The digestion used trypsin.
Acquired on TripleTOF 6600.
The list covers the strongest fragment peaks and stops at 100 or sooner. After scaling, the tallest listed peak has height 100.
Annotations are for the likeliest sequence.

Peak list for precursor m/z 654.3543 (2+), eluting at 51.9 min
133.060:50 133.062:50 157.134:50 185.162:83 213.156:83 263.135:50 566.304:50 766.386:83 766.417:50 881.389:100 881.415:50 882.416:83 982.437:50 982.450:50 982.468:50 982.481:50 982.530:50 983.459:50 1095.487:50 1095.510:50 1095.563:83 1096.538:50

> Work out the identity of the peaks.
185.162 a2, 213.156 b2, 263.135 y2, 566.304 y4, 766.386 y6, 881.415 y7, 982.468 y8, 983.459 y8 13C, 1095.563 y9

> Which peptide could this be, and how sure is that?
  VLLTDEAFRPF | 0.99

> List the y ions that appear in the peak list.
y2, y4, y6, y7, y8 and y9.